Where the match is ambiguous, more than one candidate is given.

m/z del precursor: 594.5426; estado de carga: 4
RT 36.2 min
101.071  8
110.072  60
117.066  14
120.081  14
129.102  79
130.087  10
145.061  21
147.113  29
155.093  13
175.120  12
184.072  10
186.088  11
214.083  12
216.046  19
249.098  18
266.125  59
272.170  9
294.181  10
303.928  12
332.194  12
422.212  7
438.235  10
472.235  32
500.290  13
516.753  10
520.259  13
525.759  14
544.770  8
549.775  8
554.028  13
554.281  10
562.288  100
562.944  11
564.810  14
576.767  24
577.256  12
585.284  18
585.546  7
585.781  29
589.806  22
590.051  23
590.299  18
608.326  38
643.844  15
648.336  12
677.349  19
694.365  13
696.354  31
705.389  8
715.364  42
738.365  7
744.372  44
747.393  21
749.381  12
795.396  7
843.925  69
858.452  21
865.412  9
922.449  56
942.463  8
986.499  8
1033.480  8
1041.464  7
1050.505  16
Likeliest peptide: GSSGGSGAKPSDTASEATRPATLNR 0.99
Formula: C94H159N33O39
Share of listed intensity explained: 29%
Backbone bonds with an ion: 13 of 24
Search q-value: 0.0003
Source protein: Eukaryotic translation initiation factor 4 gamma 1 (Eif4g1, Q6NZJ6)
Location: 1100-1124
Organism: Mus musculus
Observed mass: 2374.141 Da
Order not fixed by the main ion series: G1-S2, G7-K9, S11-D12, A17-N24
Peak labels:
a2: 117.066
b2: 145.061
y1: 175.120
b3-H2O: 214.083
y9 2+: 500.290
y16 3+: 562.944
y10 2+: 564.810
y11 2+: 608.326
y12 2+: 643.844
y19 3+: 648.336
y20 3+: 677.349
y13 2+: 694.365
y21 3+: 696.354
y22 3+: 715.364
y23 3+: 744.372
y15 2+: 795.396
y16 2+: 843.925

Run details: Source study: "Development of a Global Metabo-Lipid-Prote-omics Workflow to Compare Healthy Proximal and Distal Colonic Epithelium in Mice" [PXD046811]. Material from Mus musculus was analysed. The sample was digested using trypsin. Which instrument and fragmentation? Q Exactive HF-X and HCD.